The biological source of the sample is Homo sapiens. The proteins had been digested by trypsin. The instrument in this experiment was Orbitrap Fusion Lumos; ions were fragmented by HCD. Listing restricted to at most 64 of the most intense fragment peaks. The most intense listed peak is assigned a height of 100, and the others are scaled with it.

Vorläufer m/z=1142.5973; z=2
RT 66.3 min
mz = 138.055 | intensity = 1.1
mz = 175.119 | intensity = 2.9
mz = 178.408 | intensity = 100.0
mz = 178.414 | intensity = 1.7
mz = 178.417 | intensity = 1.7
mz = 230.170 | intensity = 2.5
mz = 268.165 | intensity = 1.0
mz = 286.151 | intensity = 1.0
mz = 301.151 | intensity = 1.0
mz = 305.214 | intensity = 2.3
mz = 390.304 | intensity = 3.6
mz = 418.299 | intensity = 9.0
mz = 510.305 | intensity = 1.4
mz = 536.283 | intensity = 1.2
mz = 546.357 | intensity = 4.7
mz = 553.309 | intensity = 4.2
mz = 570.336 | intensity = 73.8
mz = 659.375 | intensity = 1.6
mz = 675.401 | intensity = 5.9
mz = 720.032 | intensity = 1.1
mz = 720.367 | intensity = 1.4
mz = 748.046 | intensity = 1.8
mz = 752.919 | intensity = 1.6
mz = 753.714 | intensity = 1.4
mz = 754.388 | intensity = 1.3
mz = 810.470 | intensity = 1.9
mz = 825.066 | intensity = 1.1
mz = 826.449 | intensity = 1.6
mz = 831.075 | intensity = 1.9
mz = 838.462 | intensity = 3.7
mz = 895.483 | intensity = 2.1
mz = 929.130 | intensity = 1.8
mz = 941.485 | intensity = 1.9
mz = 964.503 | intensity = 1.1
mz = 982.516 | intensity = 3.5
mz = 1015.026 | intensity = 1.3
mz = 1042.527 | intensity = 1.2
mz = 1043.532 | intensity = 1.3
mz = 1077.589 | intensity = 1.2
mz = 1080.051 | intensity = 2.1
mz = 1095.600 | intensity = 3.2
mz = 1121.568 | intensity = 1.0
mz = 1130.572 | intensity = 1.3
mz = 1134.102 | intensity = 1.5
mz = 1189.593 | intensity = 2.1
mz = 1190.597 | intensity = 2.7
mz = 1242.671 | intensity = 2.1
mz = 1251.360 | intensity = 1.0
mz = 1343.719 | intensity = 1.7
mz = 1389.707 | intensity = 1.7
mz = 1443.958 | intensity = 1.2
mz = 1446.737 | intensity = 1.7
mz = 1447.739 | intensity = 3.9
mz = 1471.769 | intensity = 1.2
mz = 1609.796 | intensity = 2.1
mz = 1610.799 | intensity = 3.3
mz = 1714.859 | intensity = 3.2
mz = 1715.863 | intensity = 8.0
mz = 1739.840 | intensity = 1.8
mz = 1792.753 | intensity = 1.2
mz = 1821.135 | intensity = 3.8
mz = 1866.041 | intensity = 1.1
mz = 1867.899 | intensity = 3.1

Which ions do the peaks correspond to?
175.119 (y1); 570.336 (y5); 941.485 (y9); 1042.527 (y10); 1189.593 (y11); 1389.707 (y13); 1446.737 (y14); 1609.796 (y15); 418.299 (b1); 546.357 (b2); 675.401 (b3); 838.462 (b4); 895.483 (b5); 982.516 (b6); 1095.600 (b7); 1242.671 (b8); 1343.719 (b9); 1471.769 (b11); 1714.859 (b13); 286.151 (y2-NH3); 553.309 (y5-NH3); 964.503 (b6-H2O); 1077.589 (b7-H2O); 390.304 (a1); 810.470 (a4); 268.165 (int PGL); 305.214 (intact tag); 1043.532 (y10 iso1); 1190.597 (y11 iso1); 1610.799 (y15 iso1)

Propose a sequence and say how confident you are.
{"(tmtpro)-LQEYGSIFTGAQDPGLQR": "very strong, 99%"}

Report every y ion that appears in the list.
y1, y5, y9, y10, y11, y13, y14 and y15.